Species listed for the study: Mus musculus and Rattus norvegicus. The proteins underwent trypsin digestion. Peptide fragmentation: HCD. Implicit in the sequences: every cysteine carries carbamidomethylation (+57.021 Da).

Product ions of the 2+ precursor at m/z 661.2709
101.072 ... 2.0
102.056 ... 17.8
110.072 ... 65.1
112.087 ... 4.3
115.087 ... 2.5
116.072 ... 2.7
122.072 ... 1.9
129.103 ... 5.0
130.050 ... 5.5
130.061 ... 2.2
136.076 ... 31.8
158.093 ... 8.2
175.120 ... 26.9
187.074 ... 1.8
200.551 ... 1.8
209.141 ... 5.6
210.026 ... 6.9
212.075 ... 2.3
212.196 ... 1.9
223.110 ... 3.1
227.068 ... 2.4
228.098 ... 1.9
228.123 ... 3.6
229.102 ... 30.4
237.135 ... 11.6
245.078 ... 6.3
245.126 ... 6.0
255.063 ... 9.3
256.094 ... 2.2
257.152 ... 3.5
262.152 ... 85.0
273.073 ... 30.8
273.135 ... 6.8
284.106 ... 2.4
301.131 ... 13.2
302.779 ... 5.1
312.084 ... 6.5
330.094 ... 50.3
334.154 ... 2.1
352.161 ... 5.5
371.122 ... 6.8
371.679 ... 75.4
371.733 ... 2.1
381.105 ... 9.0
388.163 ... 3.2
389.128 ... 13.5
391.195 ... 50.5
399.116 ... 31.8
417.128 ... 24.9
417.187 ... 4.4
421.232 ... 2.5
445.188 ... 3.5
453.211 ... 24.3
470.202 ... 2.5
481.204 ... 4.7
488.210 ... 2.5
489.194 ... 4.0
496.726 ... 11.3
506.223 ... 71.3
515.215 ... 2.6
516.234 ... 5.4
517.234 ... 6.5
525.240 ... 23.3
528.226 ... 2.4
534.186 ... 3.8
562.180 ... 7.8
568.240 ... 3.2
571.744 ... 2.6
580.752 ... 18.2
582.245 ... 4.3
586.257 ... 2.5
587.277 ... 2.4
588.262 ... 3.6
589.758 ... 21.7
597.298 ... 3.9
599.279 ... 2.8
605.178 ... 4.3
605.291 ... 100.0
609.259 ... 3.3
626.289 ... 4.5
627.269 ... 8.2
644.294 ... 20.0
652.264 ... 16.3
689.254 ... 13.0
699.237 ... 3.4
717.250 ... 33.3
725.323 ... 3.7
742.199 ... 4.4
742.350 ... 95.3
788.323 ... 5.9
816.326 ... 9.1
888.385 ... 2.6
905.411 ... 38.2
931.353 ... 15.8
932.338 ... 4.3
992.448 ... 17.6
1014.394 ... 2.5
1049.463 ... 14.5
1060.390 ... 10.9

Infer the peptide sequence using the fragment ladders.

The precursor at m/z 661.2709 with charge 2+ has a neutral mass of 1320.527 Da.

From the C-terminus, the y series, with water plus one proton (19.018) as its origin:
y1 175.120: +156.102 = R
y2 262.152: +87.032 = S
y3 391.195: +129.043 = E
y4 506.223: +115.028 = D
y5 605.291: +99.068 = V
y6 742.350: +137.059 = H
y7 905.411: +163.061 = Y
y8 992.448: +87.037 = S
y9 1049.463: +57.015 = G
End of the y ladder to MH+: 272.07 = a gap, left open

Starting from a proton (1.007), the b series reads from the N-terminus:
b? 273.073: +272.066 = a gap, left open
b? 330.094: +57.021 = G
b? 417.128: +87.034 = S
b? 717.250: +300.122 = a gap that could be H + Y, or N + W
b? 816.326: +99.076 = V
b? 931.353: +115.027 = D
b? 1060.390: +129.037 = E
The last b ion falls 243.13 short of MH+ minus water, which corresponds to a gap that could be D + K, or R + S

These steps get as far as {272.066}GSYHVDESR, leaving the gaps open.

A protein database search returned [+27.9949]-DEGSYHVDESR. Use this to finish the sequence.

272.066 Da is [+27.9949]-DE, whose residues add up to 272.064.
Peptide mass: 1320.522 Da (calculated).

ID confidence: 90%
Labelled peaks: 102.056 [E immonium], 110.072 [H immonium], 112.087 [R-NH3 immonium], 136.076 [Y immonium], 158.093 [y1-NH3], 175.120 [y1], 187.074 [int EG], 209.141 [int HV-CO], 237.135 [int HV], 245.078 [a2], 245.126 [y2-NH3], 255.063 [b2-H2O], 262.152 [y2], 273.073 [b2], 273.135 [int YH-CO], 301.131 [int YH], 312.084 [b3-H2O], 330.094 [b3], 352.161 [int HVD], 371.679 [y6 2+], 388.163 [int SYH], 391.195 [y3], 399.116 [b4-H2O], 417.128 [b4], 445.188 [int GSYH], 453.211 [y7 2+], 481.204 [int HVDE], 488.210 [y4-H2O], 489.194 [y4-NH3], 496.726 [y8 2+], 506.223 [y4], 516.234 [y9-H2O 2+], 525.240 [y9 2+], 562.180 [b5-H2O], 580.752 [y10-H2O 2+], 587.277 [y5-H2O], 588.262 [y5-NH3], 589.758 [y10 2+], 605.291 [y5], 652.264 [p-H2O 2+], 689.254 [a6], 699.237 [b6-H2O], 717.250 [b6], 725.323 [y6-NH3], 742.350 [y6], 788.323 [a7], 816.326 [b7], 888.385 [y7-NH3], 905.411 [y7], 931.353 [b8], 992.448 [y8], 1049.463 [y9], 1060.390 [b9]